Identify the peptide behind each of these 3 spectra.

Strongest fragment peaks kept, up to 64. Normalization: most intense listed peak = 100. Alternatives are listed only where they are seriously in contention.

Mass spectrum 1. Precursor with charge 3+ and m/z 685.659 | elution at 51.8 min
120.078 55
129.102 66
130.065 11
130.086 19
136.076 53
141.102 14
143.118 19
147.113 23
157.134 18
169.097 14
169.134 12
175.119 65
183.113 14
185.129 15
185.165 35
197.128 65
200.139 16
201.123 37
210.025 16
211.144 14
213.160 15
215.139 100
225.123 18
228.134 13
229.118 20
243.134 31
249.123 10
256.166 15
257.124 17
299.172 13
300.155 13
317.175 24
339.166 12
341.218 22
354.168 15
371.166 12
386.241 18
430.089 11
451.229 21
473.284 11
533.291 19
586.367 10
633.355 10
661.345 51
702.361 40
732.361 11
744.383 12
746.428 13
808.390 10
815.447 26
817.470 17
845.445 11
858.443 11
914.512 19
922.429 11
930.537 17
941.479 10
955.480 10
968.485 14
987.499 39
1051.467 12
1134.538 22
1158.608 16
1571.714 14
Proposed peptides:
- EIELEDKFENM(+15.99)GAQMVR (90%)
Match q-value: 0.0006
Residues the ladder does not order: E1-I2, E3-F8, G12-A13, Q14-V16
Assignments: [(175.12, "y1"), (215.14, "a2"), (225.12, "b2-H2O"), (243.13, "b2"), (257.12, "GAQ internal"), (354.17, "b3-H2O"), (533.29, "y4"), (661.35, "y6"), (744.38, "y7-CH4SO"), (808.39, "y7"), (922.43, "y8"), (1051.47, "y9"), (1134.54, "y10-CH4SO")]

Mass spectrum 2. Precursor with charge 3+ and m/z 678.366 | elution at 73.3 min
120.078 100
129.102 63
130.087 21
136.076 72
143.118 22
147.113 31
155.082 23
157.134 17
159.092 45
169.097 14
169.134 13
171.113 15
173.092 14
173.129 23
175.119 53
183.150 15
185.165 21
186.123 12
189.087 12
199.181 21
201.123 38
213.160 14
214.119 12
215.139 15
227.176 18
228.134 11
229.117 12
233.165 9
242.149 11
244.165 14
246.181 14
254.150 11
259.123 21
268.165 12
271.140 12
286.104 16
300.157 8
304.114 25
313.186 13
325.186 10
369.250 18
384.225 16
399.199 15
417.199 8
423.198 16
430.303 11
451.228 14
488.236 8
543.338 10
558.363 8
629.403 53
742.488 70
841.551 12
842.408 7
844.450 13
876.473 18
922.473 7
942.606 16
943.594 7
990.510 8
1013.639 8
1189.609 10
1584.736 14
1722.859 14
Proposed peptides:
- TSDLAGDGTTTATVLAQAIVK (99%)
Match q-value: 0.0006
Residues the ladder does not order: T1-S2, G6-T11, A18-I19
Assignments: [(129.10, "y1-H2O"), (130.09, "y1-NH3"), (147.11, "y1"), (189.09, "b2"), (242.15, "LAG internal"), (246.18, "y2"), (271.14, "AQA internal"), (286.10, "b3-H2O"), (300.16, "DLA internal"), (304.11, "b3"), (313.19, "LAQ internal"), (384.23, "LAQA internal"), (417.20, "b4"), (430.30, "y4"), (488.24, "b5"), (558.36, "y5"), (629.40, "y6"), (742.49, "y7"), (841.55, "y8"), (942.61, "y9"), (1013.64, "y10")]

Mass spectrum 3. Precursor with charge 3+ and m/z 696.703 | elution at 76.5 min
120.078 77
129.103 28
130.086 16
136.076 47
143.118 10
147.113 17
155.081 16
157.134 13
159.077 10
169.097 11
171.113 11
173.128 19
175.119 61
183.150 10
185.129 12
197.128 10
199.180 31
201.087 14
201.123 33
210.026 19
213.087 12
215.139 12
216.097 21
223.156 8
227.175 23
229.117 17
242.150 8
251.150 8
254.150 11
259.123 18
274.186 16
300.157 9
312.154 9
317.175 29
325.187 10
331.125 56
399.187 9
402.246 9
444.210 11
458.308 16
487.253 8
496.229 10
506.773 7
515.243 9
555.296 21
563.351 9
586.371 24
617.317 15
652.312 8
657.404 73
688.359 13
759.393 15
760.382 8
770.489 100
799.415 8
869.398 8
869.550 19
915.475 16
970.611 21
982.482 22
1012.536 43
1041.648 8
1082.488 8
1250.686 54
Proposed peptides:
- TNDLAGDGTTTATVLAQAIVR (99%)
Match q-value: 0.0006
Residues the ladder does not order: T1-N2, G6-T11, A18-I19
Assignments: [(175.12, "y1"), (216.10, "b2"), (242.15, "LAG internal"), (274.19, "y2"), (300.16, "DLA internal"), (331.13, "b3"), (444.21, "b4"), (458.31, "y4"), (487.25, "a5"), (515.24, "b5"), (586.37, "y5"), (657.40, "y6"), (770.49, "y7"), (869.55, "y8"), (970.61, "y9"), (1041.65, "y10")]

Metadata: Peptides were generated by digestion with trypsin. Mass spectrometer: Q Exactive.